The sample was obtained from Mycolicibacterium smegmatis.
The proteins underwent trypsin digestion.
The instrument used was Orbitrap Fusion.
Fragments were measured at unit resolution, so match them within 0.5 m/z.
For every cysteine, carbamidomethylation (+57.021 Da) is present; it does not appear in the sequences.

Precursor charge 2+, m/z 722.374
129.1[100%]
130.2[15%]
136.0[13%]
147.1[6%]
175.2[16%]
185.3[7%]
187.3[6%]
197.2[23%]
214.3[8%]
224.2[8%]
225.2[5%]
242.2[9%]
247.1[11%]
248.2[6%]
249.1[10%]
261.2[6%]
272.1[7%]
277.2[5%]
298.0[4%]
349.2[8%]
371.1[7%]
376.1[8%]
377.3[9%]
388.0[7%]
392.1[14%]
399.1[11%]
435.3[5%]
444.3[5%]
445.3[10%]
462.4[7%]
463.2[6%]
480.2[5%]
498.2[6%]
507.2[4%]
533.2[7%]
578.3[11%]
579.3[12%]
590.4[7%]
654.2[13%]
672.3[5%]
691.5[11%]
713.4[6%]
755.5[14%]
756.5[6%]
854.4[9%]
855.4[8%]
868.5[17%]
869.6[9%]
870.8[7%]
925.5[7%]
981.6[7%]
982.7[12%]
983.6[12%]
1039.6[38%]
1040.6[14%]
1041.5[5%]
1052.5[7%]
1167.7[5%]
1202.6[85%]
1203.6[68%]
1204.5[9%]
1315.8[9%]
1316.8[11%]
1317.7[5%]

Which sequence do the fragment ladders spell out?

Precursor at m/z 722.374 and 2+, hence neutral mass 1442.733 Da.

y ions in order from the C-terminus, measured from water plus a proton (19.018):
y1 175.2: +156.2 = R
y3 376.1: +200.9 = possibly N + S
y4 507.2: +131.1 = M
y5 578.3: +71.1 = A
y6 691.5: +113.2 = L/I
y7 854.4: +162.9 = Y
y8 925.5: +71.1 = A
y9 982.7: +57.2 = G
y10 1039.6: +56.9 = G
y11 1202.6: +163.0 = Y
y12 1315.8: +113.2 = L/I
Taking the last y ion from MH+ leaves 127.9 = K/Q

b fragments, read from the N-terminus, starting with one proton (1.007):
b2 242.2: +241.2 = possibly K/Q + L/I
b4 462.4: +220.2 = possibly G + Y
b(n) 590.4: +128.0 = possibly K/Q, or A + G

From these steps alone: (K/Q)LYGGAYLAM[gap 200.9]R. Any L could be I.

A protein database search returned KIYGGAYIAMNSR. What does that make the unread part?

200.9: NS, 201.075 by calculation
The peptide's calculated mass is 1442.734 Da.

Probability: 99%
Labelled peaks:
175.2  y_1+
376.1  y_3+
507.2  y_4+
578.3  y_5+
691.5  y_6+
854.4  y_7+
925.5  y_8+
982.7  y_9+
1039.6  y_10+
1202.6  y_11+
1315.8  y_12+
242.2  b_2+
462.4  b_4+
590.4  b_6+
224.2  b_2-H2O+
444.3  b_4-H2O+
445.3  b_4-NH3+
214.3  a_2+
377.3  a_3+
713.4  p-H2O++
136.0  Y immonium
1040.6  y_10+ isotope
1203.6  y_11+ isotope